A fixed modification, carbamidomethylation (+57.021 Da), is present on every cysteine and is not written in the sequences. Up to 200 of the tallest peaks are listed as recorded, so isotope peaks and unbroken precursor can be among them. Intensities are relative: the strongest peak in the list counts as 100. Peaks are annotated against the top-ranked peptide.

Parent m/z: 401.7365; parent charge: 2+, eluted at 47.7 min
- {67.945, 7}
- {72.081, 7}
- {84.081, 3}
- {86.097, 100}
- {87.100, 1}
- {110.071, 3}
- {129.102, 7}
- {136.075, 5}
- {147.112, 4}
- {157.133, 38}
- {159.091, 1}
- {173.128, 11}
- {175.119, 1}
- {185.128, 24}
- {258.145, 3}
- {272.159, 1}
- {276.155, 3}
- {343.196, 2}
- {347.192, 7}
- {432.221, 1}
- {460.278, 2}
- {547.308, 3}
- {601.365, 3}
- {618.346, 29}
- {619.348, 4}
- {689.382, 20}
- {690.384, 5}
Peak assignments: 84.081 [imm K-NH3] | 86.097 [imm L/I] | 87.100 [imm L/I 13C] | 129.102 [y1-H2O] | 147.112 [y1] | 157.133 [a2] | 185.128 [b2] | 258.145 [y2-H2O] | 272.159 [ASI internal] | 276.155 [y2] | 343.196 [b4] | 347.192 [y3] | 460.278 [y4] | 547.308 [y5] | 618.346 [y6] | 619.348 [y6 13C] | 689.382 [y7] | 690.384 [y7 13C]
ID: LAASIAEK
P(correct): 99%
Alternative assignments: none in contention
Modified residues: none; Theoretical neutral mass: 801.4596 Da; Explained intensity: 87%; Protein match: Bifunctional protein PutA (putA, Q88D80); Position in protein: 125-132; Order taken from the database: none

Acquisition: Organism of origin: Pseudomonas putida KT2440. Sample conditions: strain: PaW85 (KT2440 isogenic); material: whole cells; genotype: wild type; medium: M9 glucose + casamino acids; time: mid-log phase. Digestion enzyme: trypsin. Run on LTQ Orbitrap XL.